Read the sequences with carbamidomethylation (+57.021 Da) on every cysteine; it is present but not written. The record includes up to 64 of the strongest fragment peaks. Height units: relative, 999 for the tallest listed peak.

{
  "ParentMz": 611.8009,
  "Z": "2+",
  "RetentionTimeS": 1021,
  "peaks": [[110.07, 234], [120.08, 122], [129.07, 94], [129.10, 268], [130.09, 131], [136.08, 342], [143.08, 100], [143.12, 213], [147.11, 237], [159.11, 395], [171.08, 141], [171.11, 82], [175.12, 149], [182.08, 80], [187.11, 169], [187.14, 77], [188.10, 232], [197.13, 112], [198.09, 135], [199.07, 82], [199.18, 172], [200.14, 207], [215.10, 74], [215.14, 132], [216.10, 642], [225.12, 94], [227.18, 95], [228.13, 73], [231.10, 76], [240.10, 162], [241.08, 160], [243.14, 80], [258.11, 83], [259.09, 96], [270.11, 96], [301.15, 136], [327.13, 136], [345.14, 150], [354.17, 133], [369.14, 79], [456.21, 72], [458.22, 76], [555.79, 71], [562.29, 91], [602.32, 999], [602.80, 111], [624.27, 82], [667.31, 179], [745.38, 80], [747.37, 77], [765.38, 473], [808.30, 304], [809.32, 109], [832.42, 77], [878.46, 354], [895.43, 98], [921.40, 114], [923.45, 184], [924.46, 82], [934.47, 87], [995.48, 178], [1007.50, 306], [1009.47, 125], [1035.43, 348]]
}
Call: NTELYPGDSVK
Assignment confidence: 99%
Next best: none found
Formula: C53H83N13O20 | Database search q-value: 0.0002 | Precursor neutral mass: 1221.587 Da | Residues whose order the peaks leave open: N1-T2, P6-V10
Interpreted peaks: 129.10 y(1)-H2O, 130.09 y(1)-NH3, 136.08 immonium Y, 147.11 y(1), 159.11 internal SV-CO, 187.11 internal SV, 188.10 a(2), 198.09 b(2)-H2O, 199.07 b(2)-NH3, 215.14 internal EL-CO, 216.10 b(2), 225.12 internal EL-H2O, 231.10 internal TE, 243.14 internal EL, 270.11 internal PGD, 327.13 b(3)-H2O, 345.14 b(3), 456.21 internal PGDSV, 458.22 b(4), 602.32 y(6), 602.80 parent-H2O++, 747.37 y(7)-H2O, 765.38 y(7), 878.46 y(8), 1007.50 y(9)

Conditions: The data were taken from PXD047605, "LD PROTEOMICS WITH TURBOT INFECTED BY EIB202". Taxon: Scophthalmus maximus. Recorded for this sample: material: liver lipid droplets; time: 48 hours post-injection; treatment: PBS injection (control). Cleavage enzyme: trypsin. Fragmentation: HCD; instrument: Q Exactive HF.